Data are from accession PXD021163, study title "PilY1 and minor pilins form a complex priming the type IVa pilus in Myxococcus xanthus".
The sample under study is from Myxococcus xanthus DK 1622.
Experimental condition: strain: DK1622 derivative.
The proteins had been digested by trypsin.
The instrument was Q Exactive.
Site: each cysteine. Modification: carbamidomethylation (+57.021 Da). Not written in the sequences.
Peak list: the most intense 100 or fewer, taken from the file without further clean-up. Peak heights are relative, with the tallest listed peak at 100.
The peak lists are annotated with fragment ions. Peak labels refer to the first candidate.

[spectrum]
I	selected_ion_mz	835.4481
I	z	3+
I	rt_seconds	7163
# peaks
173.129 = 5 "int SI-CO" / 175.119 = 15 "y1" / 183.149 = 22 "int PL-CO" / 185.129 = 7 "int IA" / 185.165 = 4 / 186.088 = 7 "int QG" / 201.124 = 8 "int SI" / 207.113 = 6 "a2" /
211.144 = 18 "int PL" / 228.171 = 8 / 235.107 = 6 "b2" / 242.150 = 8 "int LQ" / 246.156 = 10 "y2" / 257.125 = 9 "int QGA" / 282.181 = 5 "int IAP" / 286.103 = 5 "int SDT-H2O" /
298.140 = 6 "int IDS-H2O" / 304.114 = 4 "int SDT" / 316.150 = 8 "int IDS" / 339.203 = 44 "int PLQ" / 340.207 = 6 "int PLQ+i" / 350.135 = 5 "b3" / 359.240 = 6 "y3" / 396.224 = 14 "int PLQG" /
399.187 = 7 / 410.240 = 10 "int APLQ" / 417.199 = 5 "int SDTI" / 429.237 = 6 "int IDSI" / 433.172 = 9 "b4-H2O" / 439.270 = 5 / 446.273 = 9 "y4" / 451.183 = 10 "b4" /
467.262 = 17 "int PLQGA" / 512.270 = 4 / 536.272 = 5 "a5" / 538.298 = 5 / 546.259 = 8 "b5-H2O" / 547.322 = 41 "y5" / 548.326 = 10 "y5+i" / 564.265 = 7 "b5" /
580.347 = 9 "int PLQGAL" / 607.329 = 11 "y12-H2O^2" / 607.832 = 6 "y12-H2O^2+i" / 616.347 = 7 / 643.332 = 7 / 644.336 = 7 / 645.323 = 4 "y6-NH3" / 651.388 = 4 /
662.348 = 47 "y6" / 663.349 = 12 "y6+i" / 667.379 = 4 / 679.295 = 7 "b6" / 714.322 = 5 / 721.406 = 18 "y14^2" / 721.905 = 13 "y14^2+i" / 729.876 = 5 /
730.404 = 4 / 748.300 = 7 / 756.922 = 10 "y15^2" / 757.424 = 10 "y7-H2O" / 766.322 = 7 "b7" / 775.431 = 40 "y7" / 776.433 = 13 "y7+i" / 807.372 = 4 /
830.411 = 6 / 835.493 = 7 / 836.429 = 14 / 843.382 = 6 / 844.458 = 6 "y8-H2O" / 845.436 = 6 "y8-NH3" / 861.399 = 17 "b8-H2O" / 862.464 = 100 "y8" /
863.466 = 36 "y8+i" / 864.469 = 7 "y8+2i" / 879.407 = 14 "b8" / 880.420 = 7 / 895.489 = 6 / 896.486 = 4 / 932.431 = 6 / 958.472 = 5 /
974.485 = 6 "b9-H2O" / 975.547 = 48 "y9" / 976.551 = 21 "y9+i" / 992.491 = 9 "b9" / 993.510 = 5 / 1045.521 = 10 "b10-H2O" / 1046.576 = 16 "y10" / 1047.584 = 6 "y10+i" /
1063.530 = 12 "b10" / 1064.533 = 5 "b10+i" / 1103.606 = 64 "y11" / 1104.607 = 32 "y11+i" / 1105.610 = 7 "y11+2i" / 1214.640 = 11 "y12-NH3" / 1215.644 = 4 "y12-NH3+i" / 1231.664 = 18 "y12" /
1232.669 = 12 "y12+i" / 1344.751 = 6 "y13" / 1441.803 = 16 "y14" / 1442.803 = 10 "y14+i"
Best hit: FSDTIDSIIAPLQGALSLDTSIAR - almost certain
Formula: C110H182N28O38
Calculated mass: 2503.3170 Da
Precursor mass error: +2.2 ppm
Bonds covered: 22 of 23
Protein: Cystathionine beta-synthase (MXAN_2041, Q1DAQ3)
Protein positions: 395-418
Order taken from the database: F1-S2